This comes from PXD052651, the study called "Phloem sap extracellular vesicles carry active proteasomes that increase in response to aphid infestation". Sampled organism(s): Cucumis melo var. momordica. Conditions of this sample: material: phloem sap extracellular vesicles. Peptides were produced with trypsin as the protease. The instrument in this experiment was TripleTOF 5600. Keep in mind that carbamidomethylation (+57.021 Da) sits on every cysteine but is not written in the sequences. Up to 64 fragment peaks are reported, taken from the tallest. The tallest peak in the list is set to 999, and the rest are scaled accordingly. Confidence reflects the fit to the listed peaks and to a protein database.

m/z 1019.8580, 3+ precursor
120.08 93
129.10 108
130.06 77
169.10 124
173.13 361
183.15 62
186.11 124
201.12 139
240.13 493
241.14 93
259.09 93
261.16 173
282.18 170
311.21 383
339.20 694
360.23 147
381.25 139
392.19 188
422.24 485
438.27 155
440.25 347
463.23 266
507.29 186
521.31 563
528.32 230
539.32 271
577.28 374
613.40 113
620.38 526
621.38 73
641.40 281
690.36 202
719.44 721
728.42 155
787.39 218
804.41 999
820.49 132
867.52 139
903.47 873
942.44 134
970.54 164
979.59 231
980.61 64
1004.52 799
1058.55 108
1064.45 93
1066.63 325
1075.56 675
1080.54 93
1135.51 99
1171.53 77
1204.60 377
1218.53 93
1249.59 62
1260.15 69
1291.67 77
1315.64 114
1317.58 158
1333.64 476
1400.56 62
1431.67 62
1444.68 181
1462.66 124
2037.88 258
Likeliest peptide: TVPAAVPAIVFLSGGQSEEEATVNLNAMNK
P(correct): 99%
Modified residues: none; Chemical formula: C133H217N35O45S; Monoisotopic mass: 3056.5489 Da; Mass error: +1.1 ppm; Explained intensity: 71%; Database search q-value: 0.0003; Measured neutral mass: 3056.552 Da; Order taken from the database: T1-V2, P3-A5, P7-I9, V10-F11, L12-E18, N29-K30
Ion assignments: 804.41 (y_7), 903.47 (y_8), 1004.52 (y_9), 339.20 (internal-VPAA), 1075.56 (y_10), 521.31 (b_6-H2O), 240.13 (internal-PAA), 422.24 (b_5-H2O), 1333.64 (y_12), 1204.60 (y_11), 577.28 (y_5), 173.13 (a_2), 440.25 (b_5), 1066.63 (b_11), 641.40 (internal-PAIVFL), 539.32 (b_6), 463.23 (y_4), 528.32 (internal-PAIVF), 787.39 (y_7-NH3), 690.36 (y_6), 392.19 (y_3), 507.29 (internal-PAAVPA), 1444.68 (y_13-H2O), 261.16 (y_2), 282.18 (internal-PAI), 360.23 (internal-IVF), 201.12 (b_2), 381.25 (internal-VPAI), 820.49 (b_9), 169.10 (internal-PA), 1315.64 (y_12-H2O), 129.10 (y_1-H2O), 120.08 (immonium F), 259.09 (internal-EE), 1260.15 (y_24++)